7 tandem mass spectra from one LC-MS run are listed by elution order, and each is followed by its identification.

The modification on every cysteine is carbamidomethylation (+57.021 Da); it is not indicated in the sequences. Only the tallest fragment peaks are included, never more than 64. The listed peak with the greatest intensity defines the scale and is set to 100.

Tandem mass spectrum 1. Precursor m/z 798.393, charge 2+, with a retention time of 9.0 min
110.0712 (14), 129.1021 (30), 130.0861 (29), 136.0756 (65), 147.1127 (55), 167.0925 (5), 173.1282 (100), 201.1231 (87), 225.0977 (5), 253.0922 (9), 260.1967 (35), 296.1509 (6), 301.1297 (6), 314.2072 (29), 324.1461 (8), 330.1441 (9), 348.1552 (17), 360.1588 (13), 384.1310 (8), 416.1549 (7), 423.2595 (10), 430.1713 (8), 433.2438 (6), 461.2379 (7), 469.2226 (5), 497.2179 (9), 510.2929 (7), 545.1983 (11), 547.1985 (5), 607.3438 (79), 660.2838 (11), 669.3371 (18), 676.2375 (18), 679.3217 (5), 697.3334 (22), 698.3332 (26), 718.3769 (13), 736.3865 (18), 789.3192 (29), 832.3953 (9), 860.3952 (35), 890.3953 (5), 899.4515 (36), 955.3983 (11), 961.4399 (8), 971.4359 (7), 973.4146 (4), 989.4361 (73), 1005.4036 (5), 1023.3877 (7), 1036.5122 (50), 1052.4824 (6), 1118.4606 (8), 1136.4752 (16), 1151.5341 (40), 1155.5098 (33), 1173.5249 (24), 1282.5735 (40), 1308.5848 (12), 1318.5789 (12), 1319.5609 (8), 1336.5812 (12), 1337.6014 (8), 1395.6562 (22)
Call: TVLMDHYEPSYIK
Confidence: 99%
Peaks accounted for: 173.1282: a2, 201.1231: b2, 607.3438: y5, 989.4361: b8, 136.0756: imm(Y), 147.1127: y1, 1036.5122: y8, 1282.5735: y10, 1151.5341: y9, 899.4515: y7, 260.1967: y2, 860.3952: b7, 1155.5098: b10-H2O, 129.1021: y1-H2O, 130.0861: y1-NH3, 314.2072: b3, 698.3332: y11(2+), 1173.5249: b10, 697.3334: b6, 1395.6562: y11, 736.3865: y6, 669.3371: a6, 348.1552: internal-PSY, 110.0712: imm(H), 718.3769: y6-H2O, 360.1588: internal-LMD, 1308.5848: a11, 1336.5812: b11, 1318.5789: b11-H2O, 545.1983: internal-DHYE, 423.2595: y3, 497.2179: internal-LMDH, 253.0922: internal-DH, 330.1441: internal-PSY-H2O, 832.3953: a7, 961.4399: a8, 430.1713: internal-HYE, 384.1310: internal-MDH, 510.2929: y4, 971.4359: b8-H2O, 416.1549: internal-DHY, 461.2379: internal-PSYI, 301.1297: internal-HY, 679.3217: b6-H2O, 225.0977: internal-DH-CO, 547.1985: internal-MDHY

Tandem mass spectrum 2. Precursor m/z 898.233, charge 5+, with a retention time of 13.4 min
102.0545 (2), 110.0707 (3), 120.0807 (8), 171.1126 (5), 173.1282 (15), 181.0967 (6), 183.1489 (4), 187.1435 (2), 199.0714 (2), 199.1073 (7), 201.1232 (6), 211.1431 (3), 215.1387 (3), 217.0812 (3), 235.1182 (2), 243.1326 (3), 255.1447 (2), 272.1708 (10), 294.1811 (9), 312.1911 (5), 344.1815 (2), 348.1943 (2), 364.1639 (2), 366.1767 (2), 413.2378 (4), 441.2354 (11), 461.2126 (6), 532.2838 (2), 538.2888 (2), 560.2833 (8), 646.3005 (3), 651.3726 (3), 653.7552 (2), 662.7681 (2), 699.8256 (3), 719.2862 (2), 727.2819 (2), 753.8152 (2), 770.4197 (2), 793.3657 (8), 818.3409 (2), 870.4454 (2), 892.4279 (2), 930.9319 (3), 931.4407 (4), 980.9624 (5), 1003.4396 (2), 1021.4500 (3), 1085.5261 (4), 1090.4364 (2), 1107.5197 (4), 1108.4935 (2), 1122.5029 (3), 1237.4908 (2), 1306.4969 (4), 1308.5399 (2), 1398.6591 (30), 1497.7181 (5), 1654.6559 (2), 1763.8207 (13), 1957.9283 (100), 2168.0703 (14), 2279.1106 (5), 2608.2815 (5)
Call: SLFGDDEKETGEESEIIPTLEPLPPHEVPGHQSVFMNEPR
Confidence: 90%
Peaks accounted for: 1957.9283: y17, 1398.6591: y12, 173.1282: a2, 2168.0703: y19, 1763.8207: y15, 441.2354: internal-PTLE, 272.1708: y2, 294.1811: internal-IPT-H2O, 560.2833: internal-PPHEV, 120.0807: imm(F), 793.3657: y6, 199.1073: internal-PT, 181.0967: internal-PT-H2O, 201.1232: b2, 461.2126: internal-PPHE, 1497.7181: y13, 2279.1106: y20-H2O, 171.1126: internal-PT-CO, 2608.2815: y23, 312.1911: internal-IPT, 931.4407: y16(2+) M+1, 1107.5197: y9, 183.1489: internal-IP-CO, 699.8256: y12(2+), 243.1326: internal-EI, 651.3726: internal-PTLEPL, 930.9319: y16(2+), 110.0707: imm(H), 211.1431: internal-IP, 217.0812: internal-ES, 215.1387: internal-TL, 646.3005: y5, 1021.4500: b9, 1122.5029: b10, 538.2888: internal-PTLEP, 102.0545: imm(E), 187.1435: internal-TL-CO, 199.0714: internal-ES-H2O, 1308.5399: b12, 366.1767: internal-HEV, 753.8152: b14-H2O(2+), 1003.4396: b9-H2O, 818.3409: b15-H2O(2+), 348.1943: b3, 344.1815: internal-TLE, 892.4279: y7, 235.1182: internal-PH, 255.1447: y2-NH3

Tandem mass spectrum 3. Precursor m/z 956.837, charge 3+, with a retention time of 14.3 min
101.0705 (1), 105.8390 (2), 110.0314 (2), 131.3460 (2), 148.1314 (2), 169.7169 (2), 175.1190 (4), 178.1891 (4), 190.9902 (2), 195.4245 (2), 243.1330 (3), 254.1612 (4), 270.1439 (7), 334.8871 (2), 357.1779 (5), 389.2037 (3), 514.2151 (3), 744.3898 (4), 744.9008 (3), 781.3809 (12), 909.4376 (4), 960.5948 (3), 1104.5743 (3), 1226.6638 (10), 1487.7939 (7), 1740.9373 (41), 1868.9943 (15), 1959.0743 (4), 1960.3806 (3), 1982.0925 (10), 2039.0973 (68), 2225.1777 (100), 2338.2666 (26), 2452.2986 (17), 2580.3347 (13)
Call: SSIENLWGLQPRPPASLLQPTASYSR
Confidence: 90%
Peaks accounted for: 2225.1777: y20, 2039.0973: y19, 1740.9373: y16, 2338.2666: y21, 2452.2986: y22, 1868.9943: y17, 781.3809: y7, 1226.6638: y22(2+), 1982.0925: y18, 1487.7939: y14, 270.1439: b3-H2O, 357.1779: internal-IEN, 254.1612: internal-PR, 175.1190: y1, 744.3898: y14(2+), 909.4376: y8, 1104.5743: y20-NH3(2+), 514.2151: b5-NH3, 243.1330: internal-IE, 101.0705: imm(Q)

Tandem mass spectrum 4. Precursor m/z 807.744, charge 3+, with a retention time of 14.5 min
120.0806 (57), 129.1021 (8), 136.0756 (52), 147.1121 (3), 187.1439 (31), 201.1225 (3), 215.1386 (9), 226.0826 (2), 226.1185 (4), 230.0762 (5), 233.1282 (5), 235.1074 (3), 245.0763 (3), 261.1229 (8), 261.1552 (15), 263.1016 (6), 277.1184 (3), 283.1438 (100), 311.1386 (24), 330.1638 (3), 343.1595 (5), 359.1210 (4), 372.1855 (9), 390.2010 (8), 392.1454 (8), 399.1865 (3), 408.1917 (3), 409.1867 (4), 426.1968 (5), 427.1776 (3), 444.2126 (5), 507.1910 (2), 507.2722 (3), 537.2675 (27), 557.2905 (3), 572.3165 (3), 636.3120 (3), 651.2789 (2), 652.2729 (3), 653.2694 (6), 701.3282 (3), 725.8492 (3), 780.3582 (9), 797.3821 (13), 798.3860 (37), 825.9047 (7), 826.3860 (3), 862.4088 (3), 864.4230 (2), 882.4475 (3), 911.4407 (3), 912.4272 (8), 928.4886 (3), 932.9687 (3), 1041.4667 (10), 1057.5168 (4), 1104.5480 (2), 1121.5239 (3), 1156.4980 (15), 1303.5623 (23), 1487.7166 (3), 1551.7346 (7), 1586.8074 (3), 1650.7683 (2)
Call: TLDNLTIVTTDLEQEVEGM[+15.9949]RK
Confidence: 99%
Peaks accounted for: 187.1439: a2, 215.1386: b2, 129.1021: y1-H2O, 825.9047: y14(2+), 1551.7346: y13, 444.2126: b4, 426.1968: b4-H2O, 882.4475: y15(2+), 427.1776: b4-NH3, 932.9687: y16(2+), 572.3165: y5-CH4SO, 330.1638: b3, 147.1121: y1, 1121.5239: y9, 928.4886: y8-CH4SO, 557.2905: b5, 1586.8074: y14-CH4SO, 725.8492: y12(2+), 636.3120: y5, 507.2722: y4, 864.4230: y7, 1650.7683: y14

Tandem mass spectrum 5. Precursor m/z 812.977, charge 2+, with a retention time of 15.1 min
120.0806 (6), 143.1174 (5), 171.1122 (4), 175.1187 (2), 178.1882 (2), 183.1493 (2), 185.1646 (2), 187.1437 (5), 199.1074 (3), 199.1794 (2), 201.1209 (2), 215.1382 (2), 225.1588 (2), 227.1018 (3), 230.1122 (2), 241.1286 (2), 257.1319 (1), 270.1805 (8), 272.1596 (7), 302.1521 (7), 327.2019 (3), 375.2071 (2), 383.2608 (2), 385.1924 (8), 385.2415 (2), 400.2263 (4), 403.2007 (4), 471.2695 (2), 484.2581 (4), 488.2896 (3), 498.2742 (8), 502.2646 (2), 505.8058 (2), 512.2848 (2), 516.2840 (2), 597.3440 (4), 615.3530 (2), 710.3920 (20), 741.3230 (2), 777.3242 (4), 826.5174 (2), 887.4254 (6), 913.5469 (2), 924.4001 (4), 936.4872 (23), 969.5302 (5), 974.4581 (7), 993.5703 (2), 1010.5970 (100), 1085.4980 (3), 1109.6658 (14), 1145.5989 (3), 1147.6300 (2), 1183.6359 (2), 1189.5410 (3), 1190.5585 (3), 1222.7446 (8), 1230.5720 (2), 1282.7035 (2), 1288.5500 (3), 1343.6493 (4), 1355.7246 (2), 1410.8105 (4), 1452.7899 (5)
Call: TIGMLVPSPVAISAIR
Confidence: 98%
Peaks accounted for: 1010.5970: y10, 1109.6658: y11, 1222.7446: y12, 498.2742: b5-H2O, 385.1924: b4-H2O, 302.1521: internal-IGM, 272.1596: b3, 187.1437: a2, 143.1174: internal-IG-CO, 403.2007: b4, 1410.8105: y14, 597.3440: b6-H2O, 171.1122: internal-IG, 488.2896: a5, 516.2840: b5, 826.5174: y8, 201.1209: internal-IS, 385.2415: internal-ISAI, 375.2071: a4, 993.5703: y10-NH3, 215.1382: b2, 913.5469: y9, 615.3530: b6, 505.8058: y10(2+), 175.1187: y1

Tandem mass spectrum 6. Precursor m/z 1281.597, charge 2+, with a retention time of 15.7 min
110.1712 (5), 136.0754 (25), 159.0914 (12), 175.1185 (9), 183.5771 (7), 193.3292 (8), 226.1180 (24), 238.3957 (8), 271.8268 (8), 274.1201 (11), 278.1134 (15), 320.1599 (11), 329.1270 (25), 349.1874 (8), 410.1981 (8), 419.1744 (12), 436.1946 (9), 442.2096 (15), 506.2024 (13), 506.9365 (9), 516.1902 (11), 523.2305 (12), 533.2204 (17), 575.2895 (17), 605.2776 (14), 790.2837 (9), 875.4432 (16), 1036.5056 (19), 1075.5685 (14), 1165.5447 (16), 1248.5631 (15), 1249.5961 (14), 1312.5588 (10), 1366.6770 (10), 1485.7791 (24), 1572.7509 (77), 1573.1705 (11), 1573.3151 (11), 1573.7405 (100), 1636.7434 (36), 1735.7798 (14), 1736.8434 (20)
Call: SWGGYVLYPQVM[+15.9949]EFWQGQTNR
Confidence: 90%
Peaks accounted for: 1572.7509: y13-CH4SO, 1636.7434: y13, 136.0754: imm(Y), 1036.5056: y8, 533.2204: b5-H2O, 575.2895: y5, 1165.5447: y9, 278.1134: internal-GGY, 1249.5961: parent-CH4SO(2+), 159.0914: imm(W), 274.1201: b2, 320.1599: internal-GYV, 1312.5588: y10, 175.1185: y1

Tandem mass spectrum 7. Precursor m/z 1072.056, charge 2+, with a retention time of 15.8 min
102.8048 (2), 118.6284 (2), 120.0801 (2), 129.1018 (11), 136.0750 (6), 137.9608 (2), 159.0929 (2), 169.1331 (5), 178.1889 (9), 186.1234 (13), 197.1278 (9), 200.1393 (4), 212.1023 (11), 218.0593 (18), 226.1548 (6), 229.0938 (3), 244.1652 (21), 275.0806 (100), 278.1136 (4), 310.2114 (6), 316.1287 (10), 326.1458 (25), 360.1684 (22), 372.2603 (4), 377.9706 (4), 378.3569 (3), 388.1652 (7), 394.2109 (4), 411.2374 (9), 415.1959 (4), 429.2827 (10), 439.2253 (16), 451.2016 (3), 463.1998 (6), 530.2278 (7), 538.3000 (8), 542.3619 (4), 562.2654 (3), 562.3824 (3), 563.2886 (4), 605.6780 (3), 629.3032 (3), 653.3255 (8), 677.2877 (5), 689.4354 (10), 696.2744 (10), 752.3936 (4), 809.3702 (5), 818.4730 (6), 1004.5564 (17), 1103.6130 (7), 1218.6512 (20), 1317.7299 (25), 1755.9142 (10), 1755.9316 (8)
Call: CGGLPNNIVDVWEFLGKPK
Confidence: 99%
Peaks accounted for: 275.0806: b3, 326.1458: internal-PNN, 1317.7299: y11, 360.1684: a4, 244.1652: y2, 1218.6512: y10, 218.0593: b2, 1004.5564: y8, 186.1234: internal-GK, 129.1018: y1-H2O, 212.1023: internal-PN, 689.4354: y6, 429.2827: y4, 696.2744: b7-NH3, 316.1287: internal-WE, 653.3255: internal-PNNIVD, 1755.9316: y15, 538.3000: internal-PNNIV, 388.1652: b4, 1103.6130: y9, 530.2278: internal-DVWE, 463.1998: internal-WEF, 226.1548: y2-H2O, 818.4730: y7, 809.3702: b8-NH3, 542.3619: y5, 415.1959: internal-VWE, 372.2603: y3, 562.2654: internal-VWEF, 229.0938: internal-NN, 159.0929: imm(W), 120.0801: imm(F)

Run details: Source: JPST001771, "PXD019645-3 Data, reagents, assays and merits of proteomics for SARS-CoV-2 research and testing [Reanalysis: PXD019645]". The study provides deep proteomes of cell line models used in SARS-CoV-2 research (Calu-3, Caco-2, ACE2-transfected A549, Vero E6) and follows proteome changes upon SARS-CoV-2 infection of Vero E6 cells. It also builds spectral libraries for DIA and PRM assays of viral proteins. Sample conditions: material: cells. The peptides result from digestion with trypsin. Recorded on Orbitrap Fusion Lumos.